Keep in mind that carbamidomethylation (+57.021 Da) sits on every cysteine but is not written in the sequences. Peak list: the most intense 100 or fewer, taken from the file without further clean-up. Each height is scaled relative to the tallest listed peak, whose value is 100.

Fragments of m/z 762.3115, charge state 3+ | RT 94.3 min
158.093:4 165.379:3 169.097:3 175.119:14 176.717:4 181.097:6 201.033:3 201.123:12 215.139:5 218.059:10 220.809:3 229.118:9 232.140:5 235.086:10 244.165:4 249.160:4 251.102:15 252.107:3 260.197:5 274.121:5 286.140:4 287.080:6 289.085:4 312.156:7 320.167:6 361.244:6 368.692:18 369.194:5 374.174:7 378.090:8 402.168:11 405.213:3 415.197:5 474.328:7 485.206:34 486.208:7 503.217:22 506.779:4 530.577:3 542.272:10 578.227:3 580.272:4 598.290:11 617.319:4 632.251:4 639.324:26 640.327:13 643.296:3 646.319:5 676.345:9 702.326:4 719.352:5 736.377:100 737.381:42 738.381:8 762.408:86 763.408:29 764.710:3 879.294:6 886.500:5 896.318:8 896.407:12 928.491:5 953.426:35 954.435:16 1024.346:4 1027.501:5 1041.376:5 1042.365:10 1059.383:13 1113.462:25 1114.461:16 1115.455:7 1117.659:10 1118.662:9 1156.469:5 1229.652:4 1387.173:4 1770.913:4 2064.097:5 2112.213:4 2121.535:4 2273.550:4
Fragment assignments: y1-NH3 (158.093), y1 (175.119), internal GC (218.059), internal LC (274.121), y5++ (320.167), y6++ (368.692), y6++ 13C (369.194), internal CGC (378.090), internal PPGY (415.197), y4 (542.272), y5 (639.324), y5 13C (640.327), y6-NH3 (719.352), y6 (736.377), y6 13C (737.381), y6 13C2 (738.381), b9-NH3 (879.294), b9 (896.318), y7 (896.407), y8 (953.426), y8 13C (954.435), b10-H2O (1041.376), b10-NH3 (1042.365), b10 (1059.383), y9 (1113.462), y9 13C (1114.461), y9 13C2 (1115.455)
Candidate peptides:
1) FGCSNTDGGYLCGCPPGYFR [highly likely]
Modifications: only the fixed ones; Elemental formula: C98H137N27O31S3; Precursor mass error: -0.4 ppm; Share of listed intensity explained: 48%; Cleavages seen: 9 of 19; Protein's organism: Dicentrarchus labrax; Measured neutral mass: 2283.913 Da

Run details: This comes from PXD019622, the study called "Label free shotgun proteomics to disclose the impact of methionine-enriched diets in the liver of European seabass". Organism(s): Dicentrarchus labrax. Protein digestion was performed with trypsin. These spectra were measured on Q Exactive.